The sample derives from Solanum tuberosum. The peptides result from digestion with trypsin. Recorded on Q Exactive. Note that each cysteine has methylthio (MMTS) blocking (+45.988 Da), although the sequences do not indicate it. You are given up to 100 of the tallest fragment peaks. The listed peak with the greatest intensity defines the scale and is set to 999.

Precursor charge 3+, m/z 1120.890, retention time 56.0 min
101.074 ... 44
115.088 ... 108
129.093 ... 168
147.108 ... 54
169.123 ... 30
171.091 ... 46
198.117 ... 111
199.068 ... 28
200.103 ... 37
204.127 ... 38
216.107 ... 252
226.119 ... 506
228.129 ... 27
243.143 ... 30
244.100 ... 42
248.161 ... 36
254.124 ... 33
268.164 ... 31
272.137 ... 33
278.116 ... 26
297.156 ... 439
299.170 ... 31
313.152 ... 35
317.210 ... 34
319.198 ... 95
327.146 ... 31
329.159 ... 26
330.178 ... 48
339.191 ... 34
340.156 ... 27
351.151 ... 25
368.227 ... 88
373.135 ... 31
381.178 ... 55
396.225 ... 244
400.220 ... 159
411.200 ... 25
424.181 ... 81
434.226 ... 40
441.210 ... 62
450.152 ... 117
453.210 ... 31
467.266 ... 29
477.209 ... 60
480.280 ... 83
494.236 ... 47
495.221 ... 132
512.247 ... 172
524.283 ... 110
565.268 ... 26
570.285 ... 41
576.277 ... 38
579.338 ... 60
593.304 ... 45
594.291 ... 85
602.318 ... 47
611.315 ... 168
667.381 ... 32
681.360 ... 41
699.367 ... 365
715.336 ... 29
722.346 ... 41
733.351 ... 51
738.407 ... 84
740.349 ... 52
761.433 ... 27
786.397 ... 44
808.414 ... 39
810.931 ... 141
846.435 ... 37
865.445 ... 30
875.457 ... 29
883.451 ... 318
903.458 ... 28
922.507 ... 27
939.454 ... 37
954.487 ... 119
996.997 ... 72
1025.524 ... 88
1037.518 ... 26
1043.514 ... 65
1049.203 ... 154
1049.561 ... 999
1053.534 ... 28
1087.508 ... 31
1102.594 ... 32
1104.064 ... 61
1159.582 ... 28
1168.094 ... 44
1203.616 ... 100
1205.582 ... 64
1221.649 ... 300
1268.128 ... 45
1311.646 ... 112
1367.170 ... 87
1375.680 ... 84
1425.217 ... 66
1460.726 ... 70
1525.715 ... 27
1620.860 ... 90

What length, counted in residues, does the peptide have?
A total of 33 residues.

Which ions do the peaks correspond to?
199.068 b2-NH3 | 248.161 y2 | 268.164 int. PVA | 297.156 int. PQA | 299.170 int. QAV | 313.152 b3 | 319.198 y3 | 373.135 int. NEE | 381.178 int. PPAD | 396.225 int. PQAV | 400.220 int. PSSK | 411.200 int. NPQA | 424.181 b4-NH3 | 434.226 y4 | 441.210 b4 | 494.236 b5-H2O | 495.221 b5-NH3 | 512.247 b5 | 524.283 int. PQAVQ | 593.304 b6-H2O | 594.291 b6-NH3 | 602.318 y6 | 611.315 b6 | 681.360 y7-H2O | 699.367 y7 | 722.346 b7-NH3 | 786.397 y8 | 810.931 y17 2+ | 865.445 y9-H2O | 875.457 y18 2+ | 883.451 y9 | 954.487 y10 | 996.997 y20 2+ | 1025.524 y11 | 1053.534 y21 2+ | 1104.064 y22 2+ | 1168.094 y23 2+ | 1203.616 y24 2+ | 1221.649 y13 | 1268.128 y25 2+ | 1311.646 y26 2+ | 1367.170 y27-NH3 2+ | 1375.680 y27 2+ | 1425.217 y28 2+ | 1460.726 y29 2+ | 1620.860 y17

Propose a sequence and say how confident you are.
TNPQAVQSEAQTINEEPSSKPVAAPSPPADATK, very strong

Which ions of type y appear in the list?
y2, y3, y4, y6, y7, y8, y9, y10, y11, y13, y17, y18, y20, y21, y22, y23, y24, y25, y26, y27, y28 and y29.

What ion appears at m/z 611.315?
The peak at m/z 611.315 is the ion b6, which here means the first 6 residues (TNPQAV), charge 1+.

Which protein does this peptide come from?
SP1L (KY290_003757, A0ABQ7WTV0), residues 29 to 61.

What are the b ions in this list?
b3, b4, b5 and b6.